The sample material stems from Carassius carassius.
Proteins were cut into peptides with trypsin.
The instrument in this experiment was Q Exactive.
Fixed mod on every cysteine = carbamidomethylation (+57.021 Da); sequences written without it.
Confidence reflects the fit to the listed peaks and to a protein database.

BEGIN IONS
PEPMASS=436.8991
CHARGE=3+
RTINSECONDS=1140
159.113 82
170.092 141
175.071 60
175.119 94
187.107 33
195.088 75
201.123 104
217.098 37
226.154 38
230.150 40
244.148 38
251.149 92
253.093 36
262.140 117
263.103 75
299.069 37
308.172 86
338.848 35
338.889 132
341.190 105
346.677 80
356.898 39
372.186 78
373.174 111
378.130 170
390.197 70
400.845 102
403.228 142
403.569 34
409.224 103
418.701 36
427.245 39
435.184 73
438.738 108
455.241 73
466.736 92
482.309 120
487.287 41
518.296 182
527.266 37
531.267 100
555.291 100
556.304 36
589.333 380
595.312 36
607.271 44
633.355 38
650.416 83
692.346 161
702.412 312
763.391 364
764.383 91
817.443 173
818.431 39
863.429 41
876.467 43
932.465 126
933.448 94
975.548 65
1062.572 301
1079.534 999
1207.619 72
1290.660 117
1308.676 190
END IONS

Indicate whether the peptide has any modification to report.
Nope.

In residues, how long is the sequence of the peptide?
The peptide is 11 residues long.

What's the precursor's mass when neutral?
The m/z less the proton mass (1.00728), all multiplied by 3, is 1307.675 Da.

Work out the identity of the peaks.
1079.534 [y9], 589.333 [y5], 702.412 [y6], 1308.676 [precursor], 518.296 [y4], 817.443 [y7], 378.130 [int(FDD)], 932.465 [y8], 262.140 [y2], 373.174 [y3-NH3], 409.224 [y7++], 531.267 [y9-H2O++], 466.736 [y8++], 372.186 [y3-H2O], 263.103 [int(FD)], 1207.619 [y10], 390.197 [y3], 607.271 [b5], 230.150 [b2], 595.312 [y10-H2O++]

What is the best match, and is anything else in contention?
* TKFDDLAKQDK (confident, 99%)